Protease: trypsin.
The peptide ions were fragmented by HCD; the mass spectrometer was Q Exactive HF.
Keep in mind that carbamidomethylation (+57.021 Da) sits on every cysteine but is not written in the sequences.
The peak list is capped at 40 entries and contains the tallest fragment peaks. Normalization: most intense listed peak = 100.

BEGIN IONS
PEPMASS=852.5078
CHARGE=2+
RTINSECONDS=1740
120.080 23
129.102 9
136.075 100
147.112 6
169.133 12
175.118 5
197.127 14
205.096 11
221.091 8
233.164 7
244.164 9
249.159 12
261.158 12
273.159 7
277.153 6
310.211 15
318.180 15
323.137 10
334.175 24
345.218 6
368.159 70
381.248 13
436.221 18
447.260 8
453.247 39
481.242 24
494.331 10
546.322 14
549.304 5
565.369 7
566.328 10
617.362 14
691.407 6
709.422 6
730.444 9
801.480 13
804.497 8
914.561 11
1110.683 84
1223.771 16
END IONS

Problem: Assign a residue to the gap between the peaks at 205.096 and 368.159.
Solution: Gap 163.063: tyrosine (Y), residue mass 163.063.

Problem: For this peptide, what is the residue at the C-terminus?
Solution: Lysine (K)

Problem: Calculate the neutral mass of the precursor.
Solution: 1703.001 Da, the result of (m/z minus 1.00728) times 2.

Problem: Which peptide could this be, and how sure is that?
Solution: {"FGYILPVLALAGSLAAK": "near certain"}

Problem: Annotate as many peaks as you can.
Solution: 147.112 [y1] | 546.322 [y6] | 617.362 [y7] | 730.444 [y8] | 801.480 [y9] | 914.561 [y10] | 1110.683 [y12] | 1223.771 [y13] | 205.096 [b2] | 368.159 [b3] | 481.242 [b4] | 129.102 [y1-H2O] | 453.247 [a4] | 169.133 [internal PV-CO] | 197.127 [internal PV] | 221.091 [internal GY] | 249.159 [internal YI-CO] | 277.153 [internal YI] | 310.211 [internal LPV] | 334.175 [internal GYI] | 381.248 [internal PVLA] | 447.260 [internal GYIL] | 494.331 [internal PVLAL] | 565.369 [internal PVLALA] | 120.080 [immonium F] | 136.075 [immonium Y]

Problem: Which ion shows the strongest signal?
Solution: At m/z 136.075 the ion is immonium Y, which denotes the immonium ion of tyrosine.

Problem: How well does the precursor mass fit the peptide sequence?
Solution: Since the calculated m/z is 852.5084, the error works out to -0.7 ppm.

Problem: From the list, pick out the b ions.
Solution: b2, b3 and b4.